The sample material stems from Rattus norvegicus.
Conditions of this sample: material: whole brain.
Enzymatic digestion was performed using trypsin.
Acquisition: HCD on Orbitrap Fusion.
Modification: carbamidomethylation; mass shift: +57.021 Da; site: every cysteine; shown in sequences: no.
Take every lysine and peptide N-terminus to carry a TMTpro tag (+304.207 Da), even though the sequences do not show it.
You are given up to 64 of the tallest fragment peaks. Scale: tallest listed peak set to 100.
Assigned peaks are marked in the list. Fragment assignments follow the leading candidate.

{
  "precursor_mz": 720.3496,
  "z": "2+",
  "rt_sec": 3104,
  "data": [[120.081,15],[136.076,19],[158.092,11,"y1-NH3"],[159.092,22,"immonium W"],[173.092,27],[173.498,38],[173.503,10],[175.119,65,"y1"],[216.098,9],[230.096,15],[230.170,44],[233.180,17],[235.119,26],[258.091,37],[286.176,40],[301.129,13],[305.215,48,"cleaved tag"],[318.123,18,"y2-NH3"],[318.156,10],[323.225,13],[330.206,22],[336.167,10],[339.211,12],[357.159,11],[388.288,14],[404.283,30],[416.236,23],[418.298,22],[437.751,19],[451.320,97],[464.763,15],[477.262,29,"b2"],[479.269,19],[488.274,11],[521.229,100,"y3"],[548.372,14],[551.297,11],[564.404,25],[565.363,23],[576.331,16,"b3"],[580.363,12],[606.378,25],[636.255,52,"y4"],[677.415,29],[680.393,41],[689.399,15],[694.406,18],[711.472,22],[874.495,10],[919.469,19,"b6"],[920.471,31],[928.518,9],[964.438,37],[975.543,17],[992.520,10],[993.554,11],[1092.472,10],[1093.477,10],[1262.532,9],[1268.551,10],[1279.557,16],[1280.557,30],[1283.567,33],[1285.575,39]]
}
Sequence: GDVIDDWCR (0.98)
Modifications: only the fixed ones; Molecular formula: C55[13C]7H95N15[15N]2O20S; Calculated monoisotopic mass: 1438.6836 Da; Explained intensity: 25%; Cleavages seen: 5 of 8; Observed mass: 1438.685 Da